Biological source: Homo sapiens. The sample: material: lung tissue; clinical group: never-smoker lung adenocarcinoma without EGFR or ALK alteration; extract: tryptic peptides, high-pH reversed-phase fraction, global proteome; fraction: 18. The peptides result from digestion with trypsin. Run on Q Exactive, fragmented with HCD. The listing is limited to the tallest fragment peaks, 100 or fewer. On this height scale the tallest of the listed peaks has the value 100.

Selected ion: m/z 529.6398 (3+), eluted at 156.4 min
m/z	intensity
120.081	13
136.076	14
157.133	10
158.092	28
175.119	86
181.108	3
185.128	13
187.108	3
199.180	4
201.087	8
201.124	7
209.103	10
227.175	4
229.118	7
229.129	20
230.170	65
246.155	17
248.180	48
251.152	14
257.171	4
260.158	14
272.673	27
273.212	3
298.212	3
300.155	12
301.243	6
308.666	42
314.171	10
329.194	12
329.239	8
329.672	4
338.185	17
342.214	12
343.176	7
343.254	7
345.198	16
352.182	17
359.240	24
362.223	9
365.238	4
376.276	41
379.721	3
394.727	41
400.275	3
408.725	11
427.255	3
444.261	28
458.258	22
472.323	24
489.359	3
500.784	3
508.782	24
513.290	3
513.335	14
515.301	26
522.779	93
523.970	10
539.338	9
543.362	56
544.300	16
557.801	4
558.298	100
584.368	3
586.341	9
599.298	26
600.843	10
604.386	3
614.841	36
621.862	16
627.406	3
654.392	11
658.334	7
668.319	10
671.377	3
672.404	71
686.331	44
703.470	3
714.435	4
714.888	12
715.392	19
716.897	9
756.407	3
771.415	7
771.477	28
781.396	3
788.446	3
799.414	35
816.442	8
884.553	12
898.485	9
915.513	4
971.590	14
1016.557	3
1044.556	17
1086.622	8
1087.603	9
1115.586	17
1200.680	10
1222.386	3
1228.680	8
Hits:
- [TMT6plex]-DRDSLVEALLAR (99%)
Calculated mass: 1585.8991 Da | Mass error: -0.9 ppm | Share of listed intensity explained: 68% | Cleavages seen: 11 of 11 | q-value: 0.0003 | Source protein: TBC1 domain family member 8 (TBC1D8, O95759) | Measured neutral mass: 1585.898 Da
Fragment annotation:
- 558.30: b8 2+
- 522.78: b7 2+
- 175.12: y1
- 672.40: y6
- 230.17: cleaved tag
- 543.36: y5
- 686.33: b4-NH3
- 308.67: b3 2+
- 614.84: b9 2+
- 799.41: b5-NH3
- 158.09: y1-NH3
- 771.48: y7
- 599.30: b3-NH3
- 359.24: y3
- 472.32: y4
- 458.26: b6 2+
- 229.13: y2-NH3
- 246.16: y2
- 352.18: b4 2+
- 1115.59: b8
- 1044.56: b7
- 621.86: y11 2+
- 345.20: b1
- 971.59: y9
- 251.15: b2 2+
- 185.13: internal AL
- 342.21: y3-NH3
- 884.55: y8
- 300.16: b3-NH3 2+
- 654.39: y6-H2O
- 408.73: b5 2+
- 523.97: parent-NH3 3+
- 157.13: internal AL-CO
- 314.17: internal EAL
- 1200.68: a9
- 898.49: b6-NH3
- 816.44: b5
- 1086.62: y10
- 201.09: internal EA
- 1228.68: b9
- 201.12: internal SL
- 229.12: internal VE
- 343.18: b4-H2O 2+
- 915.51: b6
- 227.18: internal LL
- 199.18: internal LL-CO
- 298.21: internal ALL
- 427.26: internal EALL
- 671.38: b10 2+
- 788.45: a5
- 1016.56: a7